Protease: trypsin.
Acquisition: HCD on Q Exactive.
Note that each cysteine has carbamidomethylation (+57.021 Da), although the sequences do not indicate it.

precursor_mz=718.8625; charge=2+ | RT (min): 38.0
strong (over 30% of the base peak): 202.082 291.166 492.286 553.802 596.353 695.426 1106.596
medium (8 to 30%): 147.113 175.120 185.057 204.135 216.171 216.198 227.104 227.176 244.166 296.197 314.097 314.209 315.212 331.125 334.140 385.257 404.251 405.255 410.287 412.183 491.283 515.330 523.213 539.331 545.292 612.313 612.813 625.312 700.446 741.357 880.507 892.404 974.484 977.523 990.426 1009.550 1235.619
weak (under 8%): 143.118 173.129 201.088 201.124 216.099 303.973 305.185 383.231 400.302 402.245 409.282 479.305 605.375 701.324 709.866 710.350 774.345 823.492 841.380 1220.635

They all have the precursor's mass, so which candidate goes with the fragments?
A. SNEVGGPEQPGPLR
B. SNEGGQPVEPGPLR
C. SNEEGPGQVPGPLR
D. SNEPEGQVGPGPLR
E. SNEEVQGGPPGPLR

D fits best. Compare the matched b and y ions: 8 for A, 8 for B, 9 for C, 14 for D and 8 for E.

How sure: secure, 99%
Identified fragments: 175.120 [y1], 185.057 [b2-NH3], 202.082 [b2], 227.104 [int. EP], 314.097 [b3-NH3], 331.125 [b3], 385.257 [y3], 412.183 [int. PEGQ], 539.331 [y5], 545.292 [y11-NH3++], 553.802 [y11++], 596.353 [y6], 695.426 [y7], 709.866 [parent-H2O++], 710.350 [parent-NH3++], 823.492 [y8], 841.380 [b8], 880.507 [y9], 1009.550 [y10], 1106.596 [y11], 1235.619 [y12]